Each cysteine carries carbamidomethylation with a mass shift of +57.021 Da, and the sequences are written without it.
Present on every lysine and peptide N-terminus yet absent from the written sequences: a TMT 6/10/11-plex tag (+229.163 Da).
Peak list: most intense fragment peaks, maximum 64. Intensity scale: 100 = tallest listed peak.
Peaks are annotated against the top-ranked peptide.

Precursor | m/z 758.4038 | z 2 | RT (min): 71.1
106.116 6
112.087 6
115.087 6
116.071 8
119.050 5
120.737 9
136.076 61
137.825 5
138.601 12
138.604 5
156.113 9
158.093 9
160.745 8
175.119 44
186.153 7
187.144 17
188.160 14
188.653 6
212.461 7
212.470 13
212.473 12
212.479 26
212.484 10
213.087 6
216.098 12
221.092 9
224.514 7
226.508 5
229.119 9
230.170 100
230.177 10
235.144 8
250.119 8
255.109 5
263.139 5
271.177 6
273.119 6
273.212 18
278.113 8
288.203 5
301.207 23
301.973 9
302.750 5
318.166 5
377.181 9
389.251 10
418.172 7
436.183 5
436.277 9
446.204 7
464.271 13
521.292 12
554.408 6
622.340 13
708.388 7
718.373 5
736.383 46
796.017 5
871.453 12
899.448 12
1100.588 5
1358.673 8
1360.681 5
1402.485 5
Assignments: 112.087 (imm. R-NH3), 136.076 (imm. Y), 158.093 (y1-NH3), 175.119 (y1), 230.170 (intact tag), 255.109 (internal GTN-H2O), 271.177 (y2-NH3), 273.119 (internal GTN), 273.212 (a1), 288.203 (y2), 301.207 (b1), 377.181 (internal NYV), 389.251 (y3), 436.183 (internal YGTN), 436.277 (a2), 464.271 (b2), 521.292 (b3), 622.340 (b4), 708.388 (a5), 718.373 (b5-H2O), 736.383 (b5), 871.453 (a6), 899.448 (b6)
Best candidate: AYGTNYVETLR (prob. 99%)
Theoretical neutral mass: 1514.7932 Da
Error: -0.1 ppm
Intensity explained: 56%
Backbone bonds with an ion: 9 of 10
Protein: Cilia- and flagella-associated protein 20 (Bug22, Q9VKV8)
Protein positions: 143-153
Taxon: Drosophila melanogaster
Order not fixed by the main ion series: V7-E8

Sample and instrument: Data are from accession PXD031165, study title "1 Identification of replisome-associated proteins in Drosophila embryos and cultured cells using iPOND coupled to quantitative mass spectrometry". Species of origin: Drosophila melanogaster. The sample: material: whole embryos; time: 3-5 h after egg laying (post-MZT); extract: iPOND streptavidin pull-down of EdU-labelled nascent chromatin; multiplexed conditions: EdU pulse and thymidine chase replicates. The digestion used trypsin. Fragmentation: HCD.